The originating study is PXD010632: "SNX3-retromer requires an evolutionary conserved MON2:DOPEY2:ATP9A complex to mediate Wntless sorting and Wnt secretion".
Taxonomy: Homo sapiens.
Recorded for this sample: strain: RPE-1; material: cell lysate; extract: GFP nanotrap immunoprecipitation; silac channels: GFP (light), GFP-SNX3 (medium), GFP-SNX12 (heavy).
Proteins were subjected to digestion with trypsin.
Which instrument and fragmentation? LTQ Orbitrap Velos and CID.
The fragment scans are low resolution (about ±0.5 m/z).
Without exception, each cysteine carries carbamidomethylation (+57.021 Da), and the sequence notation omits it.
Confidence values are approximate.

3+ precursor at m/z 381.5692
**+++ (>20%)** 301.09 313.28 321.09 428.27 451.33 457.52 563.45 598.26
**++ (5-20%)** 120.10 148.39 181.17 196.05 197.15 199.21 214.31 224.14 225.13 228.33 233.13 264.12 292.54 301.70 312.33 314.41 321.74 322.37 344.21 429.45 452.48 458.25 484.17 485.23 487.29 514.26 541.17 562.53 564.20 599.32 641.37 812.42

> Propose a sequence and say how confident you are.
QIFLGGVDK[Label:2H(4)]R[Label:13C(6)]
Certainty: 0.99

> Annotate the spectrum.
120.10 = imm. F | 181.17 = y1 | 224.14 = b2-H2O | 264.12 = y4(2+) | 292.54 = y5(2+) | 301.09 = y8(3+) | 312.33 = y6-H2O(2+) | 313.28 = y2 | 321.09 = y6(2+) | 428.27 = y3 | 429.45 = y3 iso1 | 451.33 = y8(2+) | 484.17 = b4-H2O | 598.26 = b6-H2O | 641.37 = y6 | 812.42 = b8-H2O

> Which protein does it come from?
ADP/ATP translocase 2 (SLC25A5, P05141), residues 97 to 106.

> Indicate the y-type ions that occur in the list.
y1, y2, y3, y4, y5, y6 and y8.

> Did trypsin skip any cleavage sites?
Missed sites: 0.